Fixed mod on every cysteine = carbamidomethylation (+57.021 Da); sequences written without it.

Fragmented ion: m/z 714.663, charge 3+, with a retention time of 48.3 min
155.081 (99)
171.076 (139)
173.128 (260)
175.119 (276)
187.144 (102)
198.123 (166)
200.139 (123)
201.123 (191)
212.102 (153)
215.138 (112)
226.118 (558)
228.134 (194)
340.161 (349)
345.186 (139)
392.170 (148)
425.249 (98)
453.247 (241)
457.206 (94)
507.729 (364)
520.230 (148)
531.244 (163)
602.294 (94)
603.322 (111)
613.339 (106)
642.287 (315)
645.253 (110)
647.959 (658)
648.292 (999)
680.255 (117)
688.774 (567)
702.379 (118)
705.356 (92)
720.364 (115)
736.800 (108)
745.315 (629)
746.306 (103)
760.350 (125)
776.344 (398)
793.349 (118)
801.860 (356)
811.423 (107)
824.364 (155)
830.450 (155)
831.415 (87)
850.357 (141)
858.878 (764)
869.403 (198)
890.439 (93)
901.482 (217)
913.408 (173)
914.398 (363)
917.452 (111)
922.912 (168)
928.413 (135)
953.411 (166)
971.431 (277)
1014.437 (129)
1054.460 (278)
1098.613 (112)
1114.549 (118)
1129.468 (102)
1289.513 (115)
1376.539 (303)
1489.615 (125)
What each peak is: 173.13 a2, 175.12 y1, 198.12 int PQ-CO, 200.14 int NL-CO, 201.12 b2, 226.12 int PQ, 228.13 int NL, 340.16 int PQN, 392.17 y3, 453.25 int PQNL, 457.21 y7++, 507.73 y8++, 520.23 y4, 645.25 y10++, 647.96 y16+++, 648.29 y5, 680.26 y11-NH3++, 688.77 y11++, 736.80 y12-NH3++, 745.32 y12++, 776.34 y6, 793.35 y13-NH3++, 801.86 y13++, 850.36 y14-NH3++, 858.88 y14++, 913.41 y7, 914.40 y15-NH3++, 922.91 y15++, 971.43 y16++, 1014.44 y8, 1129.47 y9, 1289.51 y10, 1376.54 y11, 1489.62 y12
Suggested sequence: LSPQNLLSCDTHQQQGCR
Reliability: high, 99%
Not ruled out: none
Chemical formula: C85H140N30O31S2 | Calculated mass: 2140.9742 Da | Intensity explained: 70% | Order taken from the database: L1-S2, G16-C17

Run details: Sample species: Homo sapiens. Conditions of this sample: material: lung tissue; clinical group: lung adenocarcinoma tumor; method: nanoLC-MS/MS, Q Exactive Plus, data-dependent, label-free. Fragmentation method: HCD.